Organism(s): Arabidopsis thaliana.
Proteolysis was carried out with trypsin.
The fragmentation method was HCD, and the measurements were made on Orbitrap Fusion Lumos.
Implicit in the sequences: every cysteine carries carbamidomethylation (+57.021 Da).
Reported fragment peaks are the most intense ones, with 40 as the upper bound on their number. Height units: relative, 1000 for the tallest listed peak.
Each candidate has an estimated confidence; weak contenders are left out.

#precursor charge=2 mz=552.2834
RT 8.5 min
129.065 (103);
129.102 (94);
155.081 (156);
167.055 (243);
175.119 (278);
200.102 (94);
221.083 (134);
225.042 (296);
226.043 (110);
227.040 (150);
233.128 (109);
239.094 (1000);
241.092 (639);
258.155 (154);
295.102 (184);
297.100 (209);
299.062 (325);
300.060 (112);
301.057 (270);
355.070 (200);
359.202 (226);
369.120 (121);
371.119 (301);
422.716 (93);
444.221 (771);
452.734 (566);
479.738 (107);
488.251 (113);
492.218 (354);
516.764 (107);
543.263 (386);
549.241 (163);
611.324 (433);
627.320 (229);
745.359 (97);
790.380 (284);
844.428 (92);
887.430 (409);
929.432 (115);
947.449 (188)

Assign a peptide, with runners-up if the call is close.
AGAPYERPSR (near certain)

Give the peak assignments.
b2 129.065
y1 175.119
b3 200.102
y3 359.202
y7-NH3(2+) 444.221
y7(2+) 452.734
y8-NH3(2+) 479.738
y8(2+) 488.251
y9(2+) 516.764
y5-NH3 627.320
b7 745.359
y6-NH3 790.380
y7-NH3 887.430

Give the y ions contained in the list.
y1, y3, y7, y8 and y9.

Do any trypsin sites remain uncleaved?
None were missed.